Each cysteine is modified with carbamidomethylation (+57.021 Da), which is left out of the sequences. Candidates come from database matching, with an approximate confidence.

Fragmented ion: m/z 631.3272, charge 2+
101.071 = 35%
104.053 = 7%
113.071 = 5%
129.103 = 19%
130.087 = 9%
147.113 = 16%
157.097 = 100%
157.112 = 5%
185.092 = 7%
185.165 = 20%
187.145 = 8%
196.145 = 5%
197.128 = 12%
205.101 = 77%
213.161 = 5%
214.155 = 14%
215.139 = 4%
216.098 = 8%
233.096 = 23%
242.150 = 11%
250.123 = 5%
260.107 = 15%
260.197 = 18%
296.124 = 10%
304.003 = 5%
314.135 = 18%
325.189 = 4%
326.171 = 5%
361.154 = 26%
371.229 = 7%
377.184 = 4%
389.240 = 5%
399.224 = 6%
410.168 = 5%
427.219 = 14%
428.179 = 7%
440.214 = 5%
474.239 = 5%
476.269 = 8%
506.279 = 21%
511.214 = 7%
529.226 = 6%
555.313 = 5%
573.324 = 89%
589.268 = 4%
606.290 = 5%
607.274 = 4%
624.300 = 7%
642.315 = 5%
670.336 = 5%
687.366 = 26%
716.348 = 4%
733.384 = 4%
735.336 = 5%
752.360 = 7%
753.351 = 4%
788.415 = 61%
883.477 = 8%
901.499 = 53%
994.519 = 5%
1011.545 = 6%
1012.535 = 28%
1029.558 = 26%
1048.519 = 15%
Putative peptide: TMQLTNPSEIK
Chance of being right: 0.99
Modifications: none
Molecular formula: C53H92N14O19S
Monoisotopic mass: 1260.6384 Da
Error: +1.2 ppm
Organism: Helicobacter cinaedi
Precursor neutral mass: 1260.640 Da
Residues whose order the peaks leave open: T1-M2
Fragment annotation:
157.097 internal PS-CO
573.324 y5
205.101 a2
788.415 y7
901.499 y8
101.071 immonium Q
1012.535 y9-NH3
687.366 y6
1029.558 y9
361.154 b3
233.096 b2
506.279 y9-H2O++
129.103 y1-H2O
314.135 internal PSE
260.197 y2
147.113 y1
260.107 internal MQ
427.219 internal PSEI
214.155 internal QL-CO
197.128 internal LT-H2O
242.150 internal QL
296.124 internal PSE-H2O
130.087 y1-NH3
187.145 internal LT-CO
216.098 internal TN
476.269 y4
371.229 y3-H2O
428.179 internal NPSE
104.053 immonium M
185.092 internal PS
1011.545 y9-H2O
555.313 y5-H2O
389.240 y3
670.336 y6-NH3
474.239 b4
215.139 internal LT

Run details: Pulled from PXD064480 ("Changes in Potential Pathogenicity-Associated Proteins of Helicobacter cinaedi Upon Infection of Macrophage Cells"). Species of origin: Helicobacter cinaedi CCUG 18818 = ATCC BAA-847. Recorded for this sample: strain: ATCC BAA-847. Protease for the digest: trypsin. Instrument for these spectra: Q Exactive HF.